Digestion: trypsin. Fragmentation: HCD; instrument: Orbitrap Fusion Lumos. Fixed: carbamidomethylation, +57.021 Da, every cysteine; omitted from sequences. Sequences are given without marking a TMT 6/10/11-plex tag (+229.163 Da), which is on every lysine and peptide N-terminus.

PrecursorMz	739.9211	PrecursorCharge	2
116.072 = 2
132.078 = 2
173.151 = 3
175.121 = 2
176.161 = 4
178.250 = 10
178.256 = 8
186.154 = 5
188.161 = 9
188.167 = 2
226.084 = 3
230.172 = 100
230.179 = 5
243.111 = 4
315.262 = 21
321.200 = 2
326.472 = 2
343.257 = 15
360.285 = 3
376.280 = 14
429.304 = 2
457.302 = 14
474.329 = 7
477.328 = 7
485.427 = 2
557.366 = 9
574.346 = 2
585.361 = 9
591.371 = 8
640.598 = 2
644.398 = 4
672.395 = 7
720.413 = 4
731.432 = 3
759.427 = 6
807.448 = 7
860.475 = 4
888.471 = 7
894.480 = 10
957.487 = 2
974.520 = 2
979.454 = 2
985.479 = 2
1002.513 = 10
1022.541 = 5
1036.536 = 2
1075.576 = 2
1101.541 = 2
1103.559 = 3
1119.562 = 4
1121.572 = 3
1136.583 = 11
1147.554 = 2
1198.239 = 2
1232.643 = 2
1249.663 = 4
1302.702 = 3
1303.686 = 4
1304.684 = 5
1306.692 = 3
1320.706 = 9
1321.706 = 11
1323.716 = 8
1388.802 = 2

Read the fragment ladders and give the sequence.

Precursor neutral mass is 1477.828 Da (m/z 739.9211, charge state 2+).

With water plus a proton (19.018) as the starting point, the y ladder from the C-terminus reads:
y1 376.280: +357.262 = K(+229.16)
y2 477.328: +101.048 = T
y3 591.371: +114.043 = N
y4 720.413: +129.042 = E
y5 807.448: +87.035 = S
y6 894.480: +87.032 = S
y7 1022.541: +128.061 = Q
y8 1136.583: +114.042 = N
From: last y ion; to: whole peptide (MH+); difference: 342.25 = L/I with the terminal +229.16

b ions read from the N-terminal end; the starting point is a proton (1.007):
b1 343.257: +342.250 = L/I with the terminal +229.16
b2 457.302: +114.045 = N
b3 585.361: +128.059 = Q
b4 672.395: +87.034 = S
b5 759.427: +87.032 = S
b6 888.471: +129.044 = E
b7 1002.513: +114.042 = N
b8 1103.559: +101.046 = T
From the last b ion to the whole peptide (MH+ - H2O): 357.27 = K(+229.16)

The peptide comes out as INQSSENTK, calculated mass 1477.814 Da. Caveat: nothing in these steps tells L from I.

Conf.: 99%
Ions assigned: 230.172 = tag ion, 243.111 = internal NQ, 315.262 = a1, 343.257 = b1, 376.280 = y1, 429.304 = a2, 457.302 = b2, 477.328 = y2, 557.366 = a3, 574.346 = y3-NH3, 585.361 = b3, 591.371 = y3, 644.398 = a4, 672.395 = b4, 720.413 = y4, 731.432 = a5, 759.427 = b5, 807.448 = y5, 860.475 = a6, 888.471 = b6, 894.480 = y6, 974.520 = a7, 985.479 = b7-NH3, 1002.513 = b7, 1022.541 = y7, 1103.559 = b8, 1119.562 = y8-NH3, 1136.583 = y8